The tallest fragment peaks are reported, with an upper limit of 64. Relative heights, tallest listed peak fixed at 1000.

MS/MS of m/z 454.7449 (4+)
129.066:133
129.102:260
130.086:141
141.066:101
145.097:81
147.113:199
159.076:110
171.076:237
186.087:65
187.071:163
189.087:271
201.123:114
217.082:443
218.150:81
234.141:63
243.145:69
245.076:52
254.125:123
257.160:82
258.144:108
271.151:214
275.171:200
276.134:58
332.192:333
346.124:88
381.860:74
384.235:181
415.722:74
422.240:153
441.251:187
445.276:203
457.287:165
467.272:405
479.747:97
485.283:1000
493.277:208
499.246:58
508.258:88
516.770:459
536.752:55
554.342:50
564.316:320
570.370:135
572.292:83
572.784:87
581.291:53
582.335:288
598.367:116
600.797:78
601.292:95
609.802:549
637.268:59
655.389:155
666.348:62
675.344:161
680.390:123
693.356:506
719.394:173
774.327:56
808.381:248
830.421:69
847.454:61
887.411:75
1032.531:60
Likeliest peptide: NRLTIGEGQQHHLGGAK
ID confidence: 0.99
PTMs: none
Elemental formula: C76H126N28O24
Theoretical neutral mass: 1814.9500 Da
Precursor mass error: +0.3 ppm
Cleavages seen: 14 of 16
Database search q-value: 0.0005
Protein match: Fibrinogen gamma chain (FGG, P02679)
Protein positions: 416-432
Precursor neutral mass: 1814.950 Da
Order not shown by the fragments: N1-R2, G8-Q9
Fragment matches:
* 147.113 = y1+
* 218.150 = y2+
* 275.171 = y3+
* 332.192 = y4+
* 445.276 = y5+
* 582.335 = y6+
* 719.394 = y7+
* 847.454 = y8+
* 1032.531 = y10+
* 516.770 = y10++
* 581.291 = y11++
* 609.802 = y12++
* 666.348 = y13++
* 271.151 = b2+
* 384.235 = b3+
* 485.283 = b4+
* 243.145 = b4++
* 598.367 = b5+
* 655.389 = b6+
* 129.102 = y1-H2O+
* 130.086 = y1-NH3+
* 201.123 = y2-NH3+
* 257.160 = y3-H2O+
* 258.144 = y3-NH3+
* 830.421 = y8-NH3+
* 479.747 = y9-NH3++
* 508.258 = y10-NH3++
* 572.292 = y11-H2O++
* 572.784 = y11-NH3++
* 600.797 = y12-H2O++
* 601.292 = y12-NH3++
* 254.125 = b2-NH3+
* 467.272 = b4-H2O+
* 234.141 = b4-H2O++
* 457.287 = a4+
* 570.370 = a5+
* 129.066 = internal-GA
* 159.076 = internal-GE-CO
* 186.087 = internal-GQ
* 187.071 = internal-GE

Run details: The sample derives from Homo sapiens. Recorded for this sample: material: healthy skin; clinical group: healthy volunteer. Enzyme: trypsin. Instrument: Q Exactive; fragmentation: HCD.